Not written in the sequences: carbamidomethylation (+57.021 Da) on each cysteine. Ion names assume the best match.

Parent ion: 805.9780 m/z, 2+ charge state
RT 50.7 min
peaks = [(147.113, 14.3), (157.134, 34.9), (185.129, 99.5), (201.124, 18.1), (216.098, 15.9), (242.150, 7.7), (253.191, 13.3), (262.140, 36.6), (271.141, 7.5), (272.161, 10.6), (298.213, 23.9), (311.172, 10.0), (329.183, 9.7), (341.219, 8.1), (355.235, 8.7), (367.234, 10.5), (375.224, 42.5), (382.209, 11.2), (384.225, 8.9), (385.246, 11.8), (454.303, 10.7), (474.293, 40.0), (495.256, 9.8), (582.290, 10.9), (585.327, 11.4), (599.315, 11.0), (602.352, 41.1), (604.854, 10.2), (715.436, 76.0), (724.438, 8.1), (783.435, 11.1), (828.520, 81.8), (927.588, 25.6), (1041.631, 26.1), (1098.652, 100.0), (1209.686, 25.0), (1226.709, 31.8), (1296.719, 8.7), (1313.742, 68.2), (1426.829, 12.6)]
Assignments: 147.113 y1; 262.140 y2; 375.224 y3; 474.293 y4; 602.352 y5; 715.436 y6; 828.520 y7; 927.588 y8; 1041.631 y9; 1098.652 y10; 1226.709 y11; 1313.742 y12; 1426.829 y13; 185.129 b2; 298.213 b3; 385.246 b4; 783.435 b8; 585.327 y5-NH3; 1209.686 y11-NH3; 604.854 y11-H2O^2+; 1296.719 y12-NH3; 367.234 b4-H2O; 157.134 a2; 201.124 int LS; 216.098 int SQ; 242.150 int LQ; 271.141 int GNV; 272.161 int ALS; 311.172 int LSQ-H2O; 329.183 int LSQ; 341.219 int LQV; 355.235 int ILQ; 384.225 int GNVI; 454.303 int VILQ
Proposed sequence: LALSQGNVILQVLDK 99%
Mods: none
Monoisotopic mass: 1609.9403 Da
Precursor error: +0.7 ppm
Cleavages seen: 13 of 14
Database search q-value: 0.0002
Measured neutral mass: 1609.941 Da
Cleavage: one end was not made by the enzyme

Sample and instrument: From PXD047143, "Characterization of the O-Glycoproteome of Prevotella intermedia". Biological source: Prevotella intermedia ATCC 25611 = DSM 20706. Conditions of this sample: strain: ATCC 25611. Proteolytic enzyme: trypsin. Analysis was carried out on Orbitrap Fusion Lumos.